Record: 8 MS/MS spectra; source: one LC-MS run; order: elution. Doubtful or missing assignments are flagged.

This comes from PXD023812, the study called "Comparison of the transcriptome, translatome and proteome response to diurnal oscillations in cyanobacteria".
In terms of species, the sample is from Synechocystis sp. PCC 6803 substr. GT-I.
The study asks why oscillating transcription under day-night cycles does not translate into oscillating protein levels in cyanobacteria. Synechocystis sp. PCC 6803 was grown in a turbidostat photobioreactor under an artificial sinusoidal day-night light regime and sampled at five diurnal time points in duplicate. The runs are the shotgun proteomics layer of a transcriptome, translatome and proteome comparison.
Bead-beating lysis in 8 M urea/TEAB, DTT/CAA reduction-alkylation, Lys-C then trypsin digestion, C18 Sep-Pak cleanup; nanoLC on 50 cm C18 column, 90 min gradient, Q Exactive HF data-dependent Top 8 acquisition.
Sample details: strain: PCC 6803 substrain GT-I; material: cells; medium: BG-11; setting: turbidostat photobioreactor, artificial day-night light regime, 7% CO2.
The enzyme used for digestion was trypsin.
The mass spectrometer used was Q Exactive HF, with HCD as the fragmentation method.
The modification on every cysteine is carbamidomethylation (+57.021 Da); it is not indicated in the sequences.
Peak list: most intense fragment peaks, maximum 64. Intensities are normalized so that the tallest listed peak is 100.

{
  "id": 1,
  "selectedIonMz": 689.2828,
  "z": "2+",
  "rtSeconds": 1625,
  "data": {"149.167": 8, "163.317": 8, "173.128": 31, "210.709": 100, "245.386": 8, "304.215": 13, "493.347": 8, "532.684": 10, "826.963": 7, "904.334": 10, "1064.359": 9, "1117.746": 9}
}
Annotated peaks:
904.334,y7
1064.359,y8 +C
532.684,y8++
173.128,a2
Likeliest peptide: TVICCDYGM(ox)SR - toss-up, 60%; something unlisted - toss-up, 40%

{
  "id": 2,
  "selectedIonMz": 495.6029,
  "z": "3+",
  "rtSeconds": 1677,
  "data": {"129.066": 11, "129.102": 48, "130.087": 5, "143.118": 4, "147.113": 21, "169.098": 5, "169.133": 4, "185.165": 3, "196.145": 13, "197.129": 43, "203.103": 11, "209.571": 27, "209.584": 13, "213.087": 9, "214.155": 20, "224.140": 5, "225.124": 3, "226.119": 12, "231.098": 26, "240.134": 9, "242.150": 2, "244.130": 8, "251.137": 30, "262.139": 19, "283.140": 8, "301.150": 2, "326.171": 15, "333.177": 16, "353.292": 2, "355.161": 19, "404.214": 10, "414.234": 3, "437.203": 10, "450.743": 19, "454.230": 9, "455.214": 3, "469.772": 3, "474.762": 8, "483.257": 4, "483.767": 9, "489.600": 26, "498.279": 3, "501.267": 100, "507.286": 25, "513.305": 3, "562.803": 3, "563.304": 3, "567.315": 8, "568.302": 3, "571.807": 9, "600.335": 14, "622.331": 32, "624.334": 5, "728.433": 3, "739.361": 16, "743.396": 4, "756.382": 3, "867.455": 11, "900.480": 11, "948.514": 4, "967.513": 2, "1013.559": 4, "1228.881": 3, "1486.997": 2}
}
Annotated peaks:
147.113,y1 +K
262.139,y2 +D
333.177,y3 +A
404.214,y4 +A
501.267,y5 +P
251.137,y5++
600.335,y6 +V
728.433,y7 +K
900.480,y9 +GD
450.743,y9++
1013.559,y10 +L
507.286,y10++
571.807,y11++ +E
622.331,y12++ +T
242.150,b2 +QI
129.102,y1-H2O
130.087,y1-NH3
244.130,y2-H2O
483.257,y5-H2O
498.279,y10-H2O++
562.803,y11-H2O++
224.140,b2-H2O
225.124,b2-NH3
326.171,b3-NH3
454.230,b4-H2O
455.214,b4-NH3
567.315,b5-H2O
568.302,b5-NH3
624.334,b6-H2O
739.361,b7-H2O
867.455,b8-H2O
967.513,b9-NH3
483.767,b9-H2O++
214.155,a2
489.600,prec-H2O+++
169.098,internal PA
169.133,internal VP-CO
197.129,internal VP
203.103,internal TE-CO
213.087,internal TE-H2O
231.098,internal TE
240.134,internal PAA
301.150,internal GDK
355.161,internal PAAD
414.234,internal LGDK
563.304,y11-H2O++ iso1
Likeliest peptide: QITELGDKVPAADK - near certain, 99%
PTMs: none
Chemical formula: C64H109N17O23
Calculated mass: 1483.7882 Da

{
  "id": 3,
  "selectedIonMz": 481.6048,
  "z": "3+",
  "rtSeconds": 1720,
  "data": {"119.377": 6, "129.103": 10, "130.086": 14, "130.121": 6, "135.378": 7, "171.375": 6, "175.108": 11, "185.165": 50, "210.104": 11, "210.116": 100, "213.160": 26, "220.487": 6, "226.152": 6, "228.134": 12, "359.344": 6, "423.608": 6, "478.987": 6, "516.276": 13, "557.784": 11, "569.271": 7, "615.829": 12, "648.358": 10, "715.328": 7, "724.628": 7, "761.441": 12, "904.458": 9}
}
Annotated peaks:
210.116,y4++
516.276,y5 +P
904.458,y8 +MKE
615.829,y11++ +VQV
213.160,b2 +VL
129.103,y1-H2O
130.086,y1-NH3
557.784,y10-NH3++
185.165,a2
228.134,internal VQ
Likeliest peptide: VLVQVMKEPTGNK - very likely, 90%
PTMs: none
Chemical formula: C63H111N17O19S
Calculated mass: 1441.7963 Da

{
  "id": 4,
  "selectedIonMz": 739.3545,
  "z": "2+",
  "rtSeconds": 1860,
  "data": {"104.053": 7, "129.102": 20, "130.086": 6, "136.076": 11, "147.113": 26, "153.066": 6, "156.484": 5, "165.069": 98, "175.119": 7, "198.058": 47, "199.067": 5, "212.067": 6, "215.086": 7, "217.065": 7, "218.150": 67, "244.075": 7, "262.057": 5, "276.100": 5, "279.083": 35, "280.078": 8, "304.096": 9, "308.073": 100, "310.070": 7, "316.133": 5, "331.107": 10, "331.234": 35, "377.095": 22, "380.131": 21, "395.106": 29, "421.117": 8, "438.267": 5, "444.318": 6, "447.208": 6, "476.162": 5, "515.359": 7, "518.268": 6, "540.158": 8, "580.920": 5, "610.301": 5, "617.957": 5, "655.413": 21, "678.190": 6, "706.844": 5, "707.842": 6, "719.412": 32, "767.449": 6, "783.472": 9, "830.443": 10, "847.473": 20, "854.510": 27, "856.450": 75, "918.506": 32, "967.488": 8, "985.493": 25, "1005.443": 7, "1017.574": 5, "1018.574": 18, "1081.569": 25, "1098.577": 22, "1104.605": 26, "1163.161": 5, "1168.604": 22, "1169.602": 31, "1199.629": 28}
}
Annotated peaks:
147.113,y1 +K
856.450,y7
985.493,y8 +E
1098.577,y9 +L
1199.629,y10 +T
279.083,b2 +MM(ox)
380.131,b3 +T
129.102,y1-H2O
130.086,y1-NH3
967.488,y8-H2O
215.086,b2-CH4SO
316.133,b3-CH4SO
104.053,imm(M)
Likeliest peptide: MM(ox)TLEPNQEQLK - likely, 75%; M(ox)MTLEPNQEQLK - long shot, 15%

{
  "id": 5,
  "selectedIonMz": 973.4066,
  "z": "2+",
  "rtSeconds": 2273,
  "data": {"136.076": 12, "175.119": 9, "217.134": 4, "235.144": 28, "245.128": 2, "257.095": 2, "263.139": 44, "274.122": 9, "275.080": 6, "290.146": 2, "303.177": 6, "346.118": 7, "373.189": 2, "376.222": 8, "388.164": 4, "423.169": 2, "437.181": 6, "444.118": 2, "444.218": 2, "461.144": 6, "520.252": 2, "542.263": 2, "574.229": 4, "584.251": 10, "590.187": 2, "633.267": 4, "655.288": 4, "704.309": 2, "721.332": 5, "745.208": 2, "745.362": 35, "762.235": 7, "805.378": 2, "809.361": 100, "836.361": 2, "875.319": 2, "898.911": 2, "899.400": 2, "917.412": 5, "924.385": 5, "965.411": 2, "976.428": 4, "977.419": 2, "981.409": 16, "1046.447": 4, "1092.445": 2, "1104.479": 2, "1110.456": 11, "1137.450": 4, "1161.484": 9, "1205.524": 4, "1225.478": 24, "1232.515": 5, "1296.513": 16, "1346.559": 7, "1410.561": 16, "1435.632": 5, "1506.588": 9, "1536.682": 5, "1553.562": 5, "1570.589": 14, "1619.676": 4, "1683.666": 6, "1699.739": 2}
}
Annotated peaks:
175.119,y1 +R
290.146,y2 +D
437.181,y3 +M(ox)
584.251,y4 +F
655.288,y5 +A
809.361,y7 +PG
924.385,y8 +D
981.409,y9 +G
1110.456,y10 +E
1225.478,y11 +D
1296.513,y12 +A
1410.561,y13 +N
1570.589,y14 +C
1683.666,y15 +I
263.139,b2 +YV
376.222,b3 +I
721.332,b6 +CNA
836.361,b7 +D
965.411,b8 +E
1137.450,b10 +GD
520.252,y4-CH4SO
745.362,y7-CH4SO
917.412,y9-CH4SO
1092.445,y10-H2O
1161.484,y11-CH4SO
1232.515,y12-CH4SO
1346.559,y13-CH4SO
1506.588,y14-CH4SO
1553.562,y14-NH3
1619.676,y15-CH4SO
245.128,b2-H2O
633.267,b5-NH3
704.309,b6-NH3
235.144,a2
274.122,internal IC
275.080,internal CN
346.118,internal CNA
373.189,internal VIC
388.164,internal ICN
423.169,internal GAFM(ox)
461.144,internal CNAD
136.076,imm(Y)
Likeliest peptide: YVICNADEGDPGAFM(ox)DR - near certain, 99%
PTMs: oxidation on M15
Chemical formula: C81H120N22O30S2
Calculated mass: 1944.7982 Da

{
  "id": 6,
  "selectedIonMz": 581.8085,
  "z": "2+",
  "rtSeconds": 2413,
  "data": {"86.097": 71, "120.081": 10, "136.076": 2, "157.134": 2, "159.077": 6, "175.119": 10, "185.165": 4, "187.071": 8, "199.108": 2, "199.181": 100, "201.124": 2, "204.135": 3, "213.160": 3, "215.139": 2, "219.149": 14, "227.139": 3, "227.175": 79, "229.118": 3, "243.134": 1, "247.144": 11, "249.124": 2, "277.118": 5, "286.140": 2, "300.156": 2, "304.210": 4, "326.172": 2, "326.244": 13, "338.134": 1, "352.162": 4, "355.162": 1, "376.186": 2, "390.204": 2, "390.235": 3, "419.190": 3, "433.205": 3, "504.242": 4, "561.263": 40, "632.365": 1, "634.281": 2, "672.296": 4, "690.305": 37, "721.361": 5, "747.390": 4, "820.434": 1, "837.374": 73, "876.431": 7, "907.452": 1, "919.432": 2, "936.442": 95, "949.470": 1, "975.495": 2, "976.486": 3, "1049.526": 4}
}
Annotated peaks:
175.119,y1 +R
433.205,y3 +EE
504.242,y4 +A
561.263,y5 +G
690.305,y6 +E
837.374,y7 +F
419.190,y7++
936.442,y8 +V
1049.526,y9 +I
227.175,b2 +LI
326.244,b3 +V
672.296,y6-H2O
199.181,a2
159.077,internal EG-CO
185.165,internal IV-CO
187.071,internal EG
213.160,internal IV
219.149,internal VF-CO
247.144,internal VF
249.124,internal FE-CO
277.118,internal FE
376.186,internal VFE
86.097,imm(L/I)
120.081,imm(F)
Likeliest peptide: LIVFEGAEER - near certain, 99%
PTMs: none
Chemical formula: C52H83N13O17
Calculated mass: 1161.6030 Da

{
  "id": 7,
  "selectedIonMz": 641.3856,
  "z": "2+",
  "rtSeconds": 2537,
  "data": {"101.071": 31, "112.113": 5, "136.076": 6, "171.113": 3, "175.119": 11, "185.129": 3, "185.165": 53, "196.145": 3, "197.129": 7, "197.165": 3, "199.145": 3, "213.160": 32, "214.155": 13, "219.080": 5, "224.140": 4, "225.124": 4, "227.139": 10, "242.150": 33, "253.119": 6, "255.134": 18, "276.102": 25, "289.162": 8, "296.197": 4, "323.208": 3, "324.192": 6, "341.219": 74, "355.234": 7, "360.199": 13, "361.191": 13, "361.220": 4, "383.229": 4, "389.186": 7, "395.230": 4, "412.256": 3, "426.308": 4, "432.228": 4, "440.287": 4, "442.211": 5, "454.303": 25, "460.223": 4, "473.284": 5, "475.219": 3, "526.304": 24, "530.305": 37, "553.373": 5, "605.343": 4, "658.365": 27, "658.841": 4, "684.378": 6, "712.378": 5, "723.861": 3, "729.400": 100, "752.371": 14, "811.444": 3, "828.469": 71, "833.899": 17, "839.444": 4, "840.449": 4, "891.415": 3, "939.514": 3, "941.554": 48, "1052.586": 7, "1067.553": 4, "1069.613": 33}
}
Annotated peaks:
175.119,y1 +R
289.162,y2 +N
360.199,y3 +A
473.284,y4 +L
530.305,y5 +G
658.365,y6 +Q
729.400,y7 +A
828.469,y8 +V
941.554,y9 +L
1069.613,y10 +Q
213.160,b2 +VI
341.219,b3 +Q
454.303,b4 +L
553.373,b5 +V
712.378,y7-NH3
811.444,y8-NH3
1052.586,y10-NH3
323.208,b3-H2O
324.192,b3-NH3
185.165,a2
426.308,a4
171.113,internal VA
185.129,internal LA
214.155,internal IQ-CO
242.150,internal IQ
355.234,internal IQL
412.256,internal QLVA
101.071,imm(Q)
Likeliest peptide: VIQLVAQGLANR - near certain, 99%
PTMs: none
Chemical formula: C56H100N18O16
Calculated mass: 1280.7565 Da

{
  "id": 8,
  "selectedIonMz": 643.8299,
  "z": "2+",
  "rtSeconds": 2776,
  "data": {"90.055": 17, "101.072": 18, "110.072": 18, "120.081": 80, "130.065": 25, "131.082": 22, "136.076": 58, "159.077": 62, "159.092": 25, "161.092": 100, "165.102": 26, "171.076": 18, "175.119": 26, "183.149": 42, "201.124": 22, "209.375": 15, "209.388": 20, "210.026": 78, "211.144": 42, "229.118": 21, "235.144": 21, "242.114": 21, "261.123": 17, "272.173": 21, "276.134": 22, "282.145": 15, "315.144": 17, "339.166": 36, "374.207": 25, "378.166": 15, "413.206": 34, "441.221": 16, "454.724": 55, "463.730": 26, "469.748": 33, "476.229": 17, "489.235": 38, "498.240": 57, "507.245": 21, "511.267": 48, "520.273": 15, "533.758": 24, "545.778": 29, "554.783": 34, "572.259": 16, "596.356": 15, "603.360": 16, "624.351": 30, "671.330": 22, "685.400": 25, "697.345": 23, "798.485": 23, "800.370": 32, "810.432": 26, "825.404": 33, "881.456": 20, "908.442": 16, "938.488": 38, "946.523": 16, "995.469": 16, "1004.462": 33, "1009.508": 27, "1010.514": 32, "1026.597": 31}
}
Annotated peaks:
90.055,y1 +A
161.092,y2 +A
800.370,y7
211.144,b2 +LP
374.207,b3 +Y
624.351,b5 +LH
810.432,b6 +W
938.488,b7 +Q
469.748,b7++
520.273,b8++ +T
511.267,b8-H2O++
554.783,b9-H2O++
183.149,a2
596.356,a5
697.345,internal PYLHW
825.404,internal PYLHWQ
101.072,imm(Q)
110.072,imm(H)
136.076,imm(Y)
159.092,imm(W)
Likeliest peptide: LPYLHWQTSAA - near certain, 99%
PTMs: none
Chemical formula: C61H87N15O16
Calculated mass: 1285.6455 Da